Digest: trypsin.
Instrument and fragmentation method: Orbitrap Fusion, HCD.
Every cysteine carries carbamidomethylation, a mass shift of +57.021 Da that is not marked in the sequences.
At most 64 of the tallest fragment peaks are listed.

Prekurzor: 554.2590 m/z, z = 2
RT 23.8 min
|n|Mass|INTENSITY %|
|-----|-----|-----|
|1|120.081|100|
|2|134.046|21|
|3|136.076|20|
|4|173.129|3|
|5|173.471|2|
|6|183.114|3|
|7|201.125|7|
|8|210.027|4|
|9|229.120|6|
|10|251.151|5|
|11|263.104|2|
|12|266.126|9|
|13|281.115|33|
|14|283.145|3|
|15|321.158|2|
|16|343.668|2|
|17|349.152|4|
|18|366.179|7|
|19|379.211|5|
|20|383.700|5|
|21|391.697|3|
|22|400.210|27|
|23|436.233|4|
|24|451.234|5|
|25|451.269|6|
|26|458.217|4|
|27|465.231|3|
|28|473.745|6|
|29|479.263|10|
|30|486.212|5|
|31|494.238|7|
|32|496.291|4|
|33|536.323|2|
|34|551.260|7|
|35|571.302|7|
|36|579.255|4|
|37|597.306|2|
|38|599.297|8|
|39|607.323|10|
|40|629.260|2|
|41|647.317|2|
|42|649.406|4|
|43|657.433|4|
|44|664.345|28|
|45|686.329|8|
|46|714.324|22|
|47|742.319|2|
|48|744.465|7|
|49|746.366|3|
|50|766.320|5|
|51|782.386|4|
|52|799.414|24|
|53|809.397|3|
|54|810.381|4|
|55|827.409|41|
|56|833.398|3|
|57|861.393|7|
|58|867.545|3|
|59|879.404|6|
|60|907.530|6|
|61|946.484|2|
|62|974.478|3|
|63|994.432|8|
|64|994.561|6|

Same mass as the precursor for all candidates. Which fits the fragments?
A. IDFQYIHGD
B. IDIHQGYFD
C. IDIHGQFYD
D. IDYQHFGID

The answer is B, IDIHQGYFD.

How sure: firm, 99%
Ions assigned: Imm-F = 120.08, y1 = 134.05, Imm-Y = 136.08, a2 = 201.13, b2 = 229.12, int. IH = 251.15, y2-H2O = 263.10, int. HQ = 266.13, y2 = 281.12, int. QGY = 349.15, int. DIH = 366.18, int. IHQ = 379.21, int. IHQG = 436.23, a4 = 451.27, b4 = 479.26, int. HQGY = 486.21, int. DIHQ = 494.24, b5 = 607.32, y5 = 629.26, b6-NH3 = 647.32, b6 = 664.35, y6 = 766.32, a7 = 799.41, b7-H2O = 809.40, b7-NH3 = 810.38, b7 = 827.41, y7-H2O = 861.39, y7 = 879.40, a8 = 946.48, b8 = 974.48, y8 = 994.43